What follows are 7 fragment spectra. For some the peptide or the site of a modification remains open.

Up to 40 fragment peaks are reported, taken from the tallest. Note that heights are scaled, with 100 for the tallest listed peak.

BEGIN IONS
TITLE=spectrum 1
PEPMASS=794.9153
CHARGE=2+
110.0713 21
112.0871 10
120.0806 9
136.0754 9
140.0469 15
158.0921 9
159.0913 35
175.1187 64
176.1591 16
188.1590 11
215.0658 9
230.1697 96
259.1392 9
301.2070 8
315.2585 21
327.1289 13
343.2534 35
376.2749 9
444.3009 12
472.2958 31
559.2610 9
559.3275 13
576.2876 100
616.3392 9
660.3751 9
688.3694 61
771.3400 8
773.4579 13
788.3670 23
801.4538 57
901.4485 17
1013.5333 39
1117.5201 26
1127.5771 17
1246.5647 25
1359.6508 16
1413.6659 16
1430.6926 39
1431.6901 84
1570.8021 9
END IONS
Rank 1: [TMT6plex]-LESELPDNWTR (almost certain)
Ions assigned: 112.09 Imm-R-NH3, 158.09 y1-NH3, 159.09 Imm-W, 175.12 y1, 230.17 cleaved tag, 259.14 y2-NH3, 315.26 a1, 327.13 PDN internal, 343.25 b1, 444.30 a2, 472.30 b2, 559.26 y9++, 559.33 b3, 576.29 y4, 660.38 a4, 688.37 b4, 771.34 y6-NH3, 773.46 a5, 788.37 y6, 801.45 b5, 901.45 y7, 1013.53 b7, 1117.52 y9, 1127.58 b8, 1246.56 y10

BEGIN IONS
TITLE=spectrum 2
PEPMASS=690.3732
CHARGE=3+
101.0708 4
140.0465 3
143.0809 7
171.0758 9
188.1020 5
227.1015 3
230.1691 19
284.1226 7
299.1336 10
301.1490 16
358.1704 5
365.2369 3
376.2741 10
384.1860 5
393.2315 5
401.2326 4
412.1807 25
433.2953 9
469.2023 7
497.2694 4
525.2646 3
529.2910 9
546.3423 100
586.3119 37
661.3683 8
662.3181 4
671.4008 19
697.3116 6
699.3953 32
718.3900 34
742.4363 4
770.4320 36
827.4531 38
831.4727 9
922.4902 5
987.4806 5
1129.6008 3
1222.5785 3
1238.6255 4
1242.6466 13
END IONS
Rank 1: [TMT6plex]-GNQGIAGP[Oxidation]P[Oxidation]GQIGDP[Oxidation]GK[TMT6plex] (more likely than not)
Ions assigned: 101.07 Imm-Q, 143.08 GP[Oxidation]-CO internal, 171.08 GP[Oxidation] internal, 227.10 P[Oxidation]P[Oxidation] internal, 230.17 cleaved tag, 284.12 GP[Oxidation]P[Oxidation] internal, 299.13 P[Oxidation]GQ internal, 376.27 y1, 401.23 b2, 412.18 P[Oxidation]P[Oxidation]GQ internal, 433.30 y2, 525.26 P[Oxidation]P[Oxidation]GQI internal, 529.29 b3, 546.34 y3, 586.31 b4, 661.37 y4, 671.40 a5, 699.40 b5, 718.39 y5, 742.44 a6, 770.43 b6, 827.45 b7, 831.47 y6, 922.49 b8-H2O, 1129.60 y9, 1238.63 b11, 1242.65 y10

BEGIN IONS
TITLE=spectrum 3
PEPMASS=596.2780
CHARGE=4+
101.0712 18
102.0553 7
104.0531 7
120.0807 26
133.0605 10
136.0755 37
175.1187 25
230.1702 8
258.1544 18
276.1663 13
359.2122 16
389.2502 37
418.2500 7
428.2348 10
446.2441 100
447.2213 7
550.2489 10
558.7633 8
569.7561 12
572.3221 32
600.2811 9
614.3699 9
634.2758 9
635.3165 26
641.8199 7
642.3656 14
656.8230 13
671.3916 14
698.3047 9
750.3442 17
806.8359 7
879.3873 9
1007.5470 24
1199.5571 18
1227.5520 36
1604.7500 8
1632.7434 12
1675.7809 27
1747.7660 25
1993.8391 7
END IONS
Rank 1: no peptide assigned

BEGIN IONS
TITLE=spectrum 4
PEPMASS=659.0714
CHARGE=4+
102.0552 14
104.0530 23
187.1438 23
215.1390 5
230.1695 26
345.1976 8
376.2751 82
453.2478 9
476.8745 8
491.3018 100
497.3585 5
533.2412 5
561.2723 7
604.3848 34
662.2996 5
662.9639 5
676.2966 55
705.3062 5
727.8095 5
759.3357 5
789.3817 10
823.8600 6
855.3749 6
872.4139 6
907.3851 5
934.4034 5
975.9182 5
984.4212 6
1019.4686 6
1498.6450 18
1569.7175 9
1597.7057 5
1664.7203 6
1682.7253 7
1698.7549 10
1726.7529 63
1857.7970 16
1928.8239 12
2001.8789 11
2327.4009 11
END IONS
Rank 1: [TMT6plex]-DSEDLTELQEAVEMATLDK[TMT6plex] with a calcium ion in place of two protons (+37.947 Da) (unlocalised) (highly likely)
Ions assigned: 102.06 Imm-E, 104.05 Imm-M, 187.14 LT-CO internal, 215.14 LT internal, 230.17 cleaved tag, 345.20 b1, 376.28 y1, 491.30 y2, 561.27 b3, 604.38 y3, 676.30 b4, 789.38 b5, 872.41 y13++, 1019.47 b7, 1498.65 b11, 1569.72 a12, 1597.71 b12, 1698.75 a13, 1726.75 b13, 1857.80 b14, 1928.82 b15

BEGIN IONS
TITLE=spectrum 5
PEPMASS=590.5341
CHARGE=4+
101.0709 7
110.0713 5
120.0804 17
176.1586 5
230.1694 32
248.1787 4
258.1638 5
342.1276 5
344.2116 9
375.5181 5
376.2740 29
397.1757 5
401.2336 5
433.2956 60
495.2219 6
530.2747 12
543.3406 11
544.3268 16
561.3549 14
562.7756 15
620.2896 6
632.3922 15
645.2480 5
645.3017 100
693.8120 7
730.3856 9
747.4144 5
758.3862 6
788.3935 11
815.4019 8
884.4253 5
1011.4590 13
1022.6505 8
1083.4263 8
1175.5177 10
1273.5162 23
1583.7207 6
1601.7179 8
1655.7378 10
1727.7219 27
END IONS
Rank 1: [TMT6plex]-NGEDLGSAFDLPEDAQGK[TMT6plex] + a calcium ion in place of two protons (+37.947 Da) (site open) (highly likely)
Ions assigned: 101.07 Imm-Q, 120.08 Imm-F, 230.17 cleaved tag, 344.21 b1, 376.27 y1, 401.23 b2, 433.30 y2, 530.27 b3, 543.34 y3-H2O, 544.33 y3-NH3, 561.35 y3, 562.78 y8++, 620.29 y9++, 632.39 y4, 645.30 b4, 730.39 y5-NH3, 747.41 y5, 758.39 b5, 815.40 b6, 884.43 b7-H2O, 1011.46 y7, 1583.72 y13-H2O, 1601.72 y13, 1727.72 b14

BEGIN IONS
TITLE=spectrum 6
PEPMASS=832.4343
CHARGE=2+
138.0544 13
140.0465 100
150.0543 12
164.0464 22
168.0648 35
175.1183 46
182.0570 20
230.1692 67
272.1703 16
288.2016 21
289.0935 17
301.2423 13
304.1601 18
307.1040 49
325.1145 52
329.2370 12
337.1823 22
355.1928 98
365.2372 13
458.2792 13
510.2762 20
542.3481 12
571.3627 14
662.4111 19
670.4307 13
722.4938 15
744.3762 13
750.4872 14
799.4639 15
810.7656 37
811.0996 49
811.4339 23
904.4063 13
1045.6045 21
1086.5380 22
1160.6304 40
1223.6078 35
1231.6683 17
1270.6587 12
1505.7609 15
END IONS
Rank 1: [TMT6plex]-VEMLSGSESPELR at M+1 (about even)
Ions assigned: 175.12 y1, 230.17 cleaved tag, 288.20 y2, 301.24 a1, 329.24 b1, 458.28 b2

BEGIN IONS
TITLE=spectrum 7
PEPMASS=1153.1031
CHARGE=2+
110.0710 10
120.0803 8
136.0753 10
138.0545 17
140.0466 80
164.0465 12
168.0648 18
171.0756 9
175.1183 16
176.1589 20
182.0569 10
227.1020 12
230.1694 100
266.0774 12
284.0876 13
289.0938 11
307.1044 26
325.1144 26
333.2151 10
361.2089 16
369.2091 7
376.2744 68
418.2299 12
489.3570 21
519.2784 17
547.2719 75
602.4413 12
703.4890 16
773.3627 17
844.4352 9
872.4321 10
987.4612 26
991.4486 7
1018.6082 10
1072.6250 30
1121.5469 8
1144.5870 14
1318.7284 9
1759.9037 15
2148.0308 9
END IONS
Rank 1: [TMT6plex]-MGEPEVDQETQETLLK[TMT6plex] (almost certain)
Ions assigned: 230.17 cleaved tag, 333.22 a1, 361.21 b1, 376.27 y1, 418.23 b2, 489.36 y2, 519.28 a3, 547.27 b3, 602.44 y3, 703.49 y4, 773.36 b5, 844.44 a6, 872.43 b6, 987.46 b7, 1144.59 precursor-NH3++, 1318.73 y9

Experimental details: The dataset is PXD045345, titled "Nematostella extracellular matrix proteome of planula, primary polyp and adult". Sample source (organism): Nematostella vectensis. The proteins had been digested by trypsin. The experiment used Q Exactive as its mass spectrometer.